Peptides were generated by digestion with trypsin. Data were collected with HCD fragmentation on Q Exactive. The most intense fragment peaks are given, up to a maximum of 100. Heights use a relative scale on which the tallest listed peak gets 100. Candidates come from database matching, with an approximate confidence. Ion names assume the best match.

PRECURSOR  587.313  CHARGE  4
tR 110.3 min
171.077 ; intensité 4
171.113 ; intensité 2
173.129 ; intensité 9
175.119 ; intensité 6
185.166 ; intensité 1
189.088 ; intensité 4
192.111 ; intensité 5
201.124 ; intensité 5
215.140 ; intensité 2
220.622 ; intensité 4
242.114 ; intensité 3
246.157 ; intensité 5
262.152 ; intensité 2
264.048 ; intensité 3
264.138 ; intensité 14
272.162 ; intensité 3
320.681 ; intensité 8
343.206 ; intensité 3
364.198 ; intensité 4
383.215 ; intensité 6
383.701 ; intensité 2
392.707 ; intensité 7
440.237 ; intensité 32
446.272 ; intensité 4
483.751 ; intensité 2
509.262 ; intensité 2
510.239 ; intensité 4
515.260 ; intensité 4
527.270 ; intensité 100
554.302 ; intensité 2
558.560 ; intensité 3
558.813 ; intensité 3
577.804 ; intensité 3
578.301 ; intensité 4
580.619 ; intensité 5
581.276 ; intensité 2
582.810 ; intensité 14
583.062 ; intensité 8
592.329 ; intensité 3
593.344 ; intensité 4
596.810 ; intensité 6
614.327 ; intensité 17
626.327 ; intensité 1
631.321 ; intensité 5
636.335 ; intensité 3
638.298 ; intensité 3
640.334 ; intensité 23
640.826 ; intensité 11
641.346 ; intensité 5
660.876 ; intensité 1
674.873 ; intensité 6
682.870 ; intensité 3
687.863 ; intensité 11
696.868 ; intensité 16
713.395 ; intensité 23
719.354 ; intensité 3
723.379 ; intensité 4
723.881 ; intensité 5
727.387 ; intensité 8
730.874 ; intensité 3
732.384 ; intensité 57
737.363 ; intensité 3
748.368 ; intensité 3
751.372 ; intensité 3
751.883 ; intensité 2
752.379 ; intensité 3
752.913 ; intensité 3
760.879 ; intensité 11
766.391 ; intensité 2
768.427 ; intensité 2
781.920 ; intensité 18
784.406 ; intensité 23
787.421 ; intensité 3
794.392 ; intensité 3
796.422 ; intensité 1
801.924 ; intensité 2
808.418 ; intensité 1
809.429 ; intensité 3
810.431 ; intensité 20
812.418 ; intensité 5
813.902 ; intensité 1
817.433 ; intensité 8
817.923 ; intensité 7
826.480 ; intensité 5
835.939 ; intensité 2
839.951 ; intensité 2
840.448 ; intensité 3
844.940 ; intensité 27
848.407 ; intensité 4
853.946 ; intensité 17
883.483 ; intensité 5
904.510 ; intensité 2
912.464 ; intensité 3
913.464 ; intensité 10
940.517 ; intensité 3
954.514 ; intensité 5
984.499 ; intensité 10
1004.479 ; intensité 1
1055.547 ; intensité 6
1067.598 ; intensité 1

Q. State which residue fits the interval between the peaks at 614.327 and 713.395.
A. Observed difference: 99.068. Matching residue: valine (V). Residue mass: 99.068.

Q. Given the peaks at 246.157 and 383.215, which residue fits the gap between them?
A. The observed gap, 137.058, agrees with the residue mass of histidine (H), 137.059.

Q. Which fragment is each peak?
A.
| m/z | ion |
|---|---|
| 175.119 | y1 |
| 246.157 | y2 |
| 383.215 | y3 |
| 192.111 | y3++ |
| 440.237 | y4 |
| 220.622 | y4++ |
| 527.270 | y5 |
| 264.138 | y5++ |
| 320.681 | y6++ |
| 727.387 | y7 |
| 364.198 | y7++ |
| 784.406 | y8 |
| 392.707 | y8++ |
| 954.514 | y10 |
| 1067.598 | y11 |
| 760.879 | y16++ |
| 817.433 | y17++ |
| 558.560 | y23++++ |
| 515.260 | b5 |
| 614.327 | b6 |
| 713.395 | b7 |
| 826.480 | b8 |
| 940.517 | b10 |
| 1055.547 | b11 |
| 596.810 | b12++ |
| 696.868 | b14++ |
| 732.384 | b15++ |
| 781.920 | b16++ |
| 810.431 | b17++ |
| 853.946 | b18++ |
| 636.335 | b20+++ |
| 509.262 | y5-H2O |
| 510.239 | y5-NH3 |
| 766.391 | y8-H2O |
| 383.701 | y8-H2O++ |
| 751.883 | y16-H2O++ |
| 752.379 | y16-NH3++ |
| 808.418 | y17-H2O++ |
| 631.321 | b13-H2O++ |
| 687.863 | b14-H2O++ |
| 723.379 | b15-H2O++ |
| 801.924 | b17-NH3++ |
| 844.940 | b18-H2O++ |
| 582.810 | prec-H2O++++ |
| 583.062 | prec-NH3++++ |
| 171.113 | LG internal |
| 173.129 | SL-CO internal |
| 201.124 | SL internal |
| 272.162 | SLA internal |
| 558.813 | y23++++ 13C |
| 723.881 | b15-H2O++ 13C |

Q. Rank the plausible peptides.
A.
- N[Deamidated]GRVSVVLGGDHSLAVGSISGHAR 0.98